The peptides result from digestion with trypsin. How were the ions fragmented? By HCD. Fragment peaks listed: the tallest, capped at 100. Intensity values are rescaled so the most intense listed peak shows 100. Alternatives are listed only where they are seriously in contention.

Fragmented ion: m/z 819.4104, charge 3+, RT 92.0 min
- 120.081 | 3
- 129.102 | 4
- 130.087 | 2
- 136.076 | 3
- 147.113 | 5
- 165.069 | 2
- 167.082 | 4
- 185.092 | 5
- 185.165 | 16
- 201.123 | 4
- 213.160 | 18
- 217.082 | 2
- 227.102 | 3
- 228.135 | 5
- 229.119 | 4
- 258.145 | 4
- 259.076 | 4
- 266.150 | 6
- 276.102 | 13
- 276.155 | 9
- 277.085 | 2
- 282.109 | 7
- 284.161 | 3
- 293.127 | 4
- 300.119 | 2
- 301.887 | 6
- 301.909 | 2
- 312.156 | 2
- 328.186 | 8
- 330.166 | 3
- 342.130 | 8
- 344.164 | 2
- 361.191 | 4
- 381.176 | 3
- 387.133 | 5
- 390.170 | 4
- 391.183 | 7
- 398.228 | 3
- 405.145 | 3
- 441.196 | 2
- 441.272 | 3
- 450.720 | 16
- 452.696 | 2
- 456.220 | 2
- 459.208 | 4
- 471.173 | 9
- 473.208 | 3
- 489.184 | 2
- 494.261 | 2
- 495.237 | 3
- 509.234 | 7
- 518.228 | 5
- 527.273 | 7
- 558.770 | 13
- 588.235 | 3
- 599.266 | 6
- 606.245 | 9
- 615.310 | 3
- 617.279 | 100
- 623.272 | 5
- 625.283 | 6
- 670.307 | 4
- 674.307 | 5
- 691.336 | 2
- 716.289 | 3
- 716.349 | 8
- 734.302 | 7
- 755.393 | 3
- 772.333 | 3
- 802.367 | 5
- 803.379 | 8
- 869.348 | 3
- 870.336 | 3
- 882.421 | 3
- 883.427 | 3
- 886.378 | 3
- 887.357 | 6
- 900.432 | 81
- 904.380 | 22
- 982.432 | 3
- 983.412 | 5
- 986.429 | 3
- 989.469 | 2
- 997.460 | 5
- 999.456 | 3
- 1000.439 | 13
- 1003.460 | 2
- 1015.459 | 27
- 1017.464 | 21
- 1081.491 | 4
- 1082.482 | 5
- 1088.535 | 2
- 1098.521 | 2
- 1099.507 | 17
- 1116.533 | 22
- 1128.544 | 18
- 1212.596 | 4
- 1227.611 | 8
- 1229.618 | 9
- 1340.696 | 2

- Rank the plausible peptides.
  LNNNGFEDIVIVIDPSVPEDEK
Certainty: 99%

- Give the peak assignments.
  617.279 is y5, 900.432 is y8, 1015.459 is y9, 904.380 is b8, 1116.533 is b10, 1017.464 is b9, 213.160 is internal-IV, 1128.544 is y10, 1099.507 is b10-NH3, 185.165 is internal-IV-CO, 450.720 is y8 2+, 1000.439 is b9-NH3, 1229.618 is b11, 471.173 is internal-PEDE, 276.155 is y2, 1227.611 is y11, 716.349 is y6, 803.379 is y7, 328.186 is internal-DIV, 342.130 is internal-PED, 391.183 is y3, 282.109 is internal-DPS-H2O, 599.266 is y5-H2O, 266.150 is internal-PSV-H2O, 625.283 is internal-PSVPED, 887.357 is b8-NH3, 185.092 is internal-PS, 147.113 is y1, 228.135 is b2, 167.082 is internal-PS-H2O, 1212.596 is b11-NH3, 201.123 is internal-DI-CO, 258.145 is y2-H2O, 129.102 is y1-H2O, 229.119 is internal-DI, 120.081 is imm(F), 284.161 is internal-PSV, 441.272 is internal-DIVI, 772.333 is b7-NH3, 886.378 is b8-H2O, 882.421 is y8-H2O, 227.102 is internal-PE, 999.456 is b9-H2O, 456.220 is b4, 1340.696 is y12, 1088.535 is a10, 130.087 is y1-NH3, 300.119 is internal-DPS, 1098.521 is b10-H2O, 989.469 is a9, 441.196 is internal-VPED